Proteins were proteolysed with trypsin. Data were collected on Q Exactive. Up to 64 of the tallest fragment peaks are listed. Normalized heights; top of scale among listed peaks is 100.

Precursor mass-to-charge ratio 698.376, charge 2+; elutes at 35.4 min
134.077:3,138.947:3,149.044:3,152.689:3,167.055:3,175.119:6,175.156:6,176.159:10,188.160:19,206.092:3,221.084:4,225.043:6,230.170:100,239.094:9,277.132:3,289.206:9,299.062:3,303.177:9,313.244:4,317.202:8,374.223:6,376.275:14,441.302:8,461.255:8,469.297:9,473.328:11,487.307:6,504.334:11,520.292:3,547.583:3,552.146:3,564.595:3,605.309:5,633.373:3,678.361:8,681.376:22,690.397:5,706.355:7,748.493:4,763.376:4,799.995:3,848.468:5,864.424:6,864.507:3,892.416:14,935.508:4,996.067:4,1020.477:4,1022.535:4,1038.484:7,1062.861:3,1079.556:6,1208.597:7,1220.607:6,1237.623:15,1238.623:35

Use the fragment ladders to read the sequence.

Given a precursor m/z of 698.376 and a charge of 2+, the neutral mass equals 1394.737 Da.

The y-ion series, read from the C-terminus, with a start of 19.018 (water plus a proton):
y1 376.275: +357.257 = K(+229.16)
y2 504.334: +128.059 = Q
y3 633.373: +129.039 = E
y4 690.397: +57.024 = G
y6 848.468: +158.071 = a gap consistent with A + S, or G + T
y7 935.508: +87.040 = S
y8 1022.535: +87.027 = S
y9 1079.556: +57.021 = G
From: last y ion; to: whole peptide (MH+); difference: 316.19 = S with the terminal +229.16

For the b series, read from the N-terminus and start from a proton (1.007):
b1 317.202: +316.195 = S with the terminal +229.16
b2 374.223: +57.021 = G
b3 461.255: +87.032 = S
b5 605.309: +144.054 = a gap consistent with G + S
b6 706.355: +101.046 = T
b7 763.376: +57.021 = G
b8 892.416: +129.040 = E
b9 1020.477: +128.061 = Q
The last b ion falls 357.26 short of MH+ minus water, which corresponds to K(+229.16)

b 605.309 plus y 848.468 differs from the neutral mass plus two protons by 57.02 = G

The peptide assignment is (tmt)-SGSSGTGEQK(tmt), for which the calculated mass is 1394.741 Da.

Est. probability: 99%
Matched peaks:
ion	m/z
tag ion	230.17
a1	289.21
b1	317.20
b2	374.22
y1	376.28
b3	461.26
y2-NH3	487.31
y2	504.33
b5	605.31
y3	633.37
a6	678.36
y4	690.40
b6	706.36
b7	763.38
y6	848.47
a8	864.42
b8	892.42
y7	935.51
b9	1020.48
y8	1022.54
y9	1079.56